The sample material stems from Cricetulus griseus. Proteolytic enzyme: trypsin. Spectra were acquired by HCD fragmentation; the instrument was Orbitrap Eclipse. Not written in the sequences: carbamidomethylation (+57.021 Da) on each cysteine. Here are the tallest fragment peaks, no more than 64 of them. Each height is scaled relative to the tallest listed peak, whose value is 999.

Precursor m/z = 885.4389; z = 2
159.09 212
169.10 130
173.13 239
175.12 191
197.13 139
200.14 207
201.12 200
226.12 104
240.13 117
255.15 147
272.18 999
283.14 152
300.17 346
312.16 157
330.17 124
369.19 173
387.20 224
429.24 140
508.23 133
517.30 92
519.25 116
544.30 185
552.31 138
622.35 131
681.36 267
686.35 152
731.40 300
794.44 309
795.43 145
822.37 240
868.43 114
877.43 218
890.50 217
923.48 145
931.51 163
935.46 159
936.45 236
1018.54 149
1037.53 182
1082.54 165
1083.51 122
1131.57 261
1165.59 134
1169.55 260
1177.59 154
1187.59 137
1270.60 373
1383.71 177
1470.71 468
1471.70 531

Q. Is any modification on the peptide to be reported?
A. The answer is no.

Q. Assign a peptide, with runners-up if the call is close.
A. WISLTSFINEATMEK [99%]

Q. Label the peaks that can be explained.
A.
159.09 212 imm W
169.10 130 n/a
173.13 239 n/a
175.12 191 n/a
197.13 139 n/a
200.14 207 n/a
201.12 200 n/a
226.12 104 n/a
240.13 117 n/a
255.15 147 n/a
272.18 999 a2
283.14 152 n/a
300.17 346 b2
312.16 157 n/a
330.17 124 n/a
369.19 173 b3-18
387.20 224 b3
429.24 140 n/a
508.23 133 y4
517.30 92 n/a
519.25 116 n/a
544.30 185 n/a
552.31 138 n/a
622.35 131 n/a
681.36 267 n/a
686.35 152 n/a
731.40 300 n/a
794.44 309 n/a
795.43 145 n/a
822.37 240 y7
868.43 114 n/a
877.43 218 n/a
890.50 217 n/a
923.48 145 n/a
931.51 163 n/a
935.46 159 y8
936.45 236 n/a
1018.54 149 n/a
1037.53 182 n/a
1082.54 165 n/a
1083.51 122 n/a
1131.57 261 n/a
1165.59 134 n/a
1169.55 260 y10
1177.59 154 n/a
1187.59 137 n/a
1270.60 373 y11
1383.71 177 n/a
1470.71 468 y13
1471.70 531 n/a
Apparently also in the isolation window: ESLLKPATEINEPTTHQLEEIQNEIETYLR (4+), giving 175.12 [y1]; 330.17 [b3]; 552.31 [y4]; 681.36 [y5]; 794.44 [y6]; 923.48 [y7]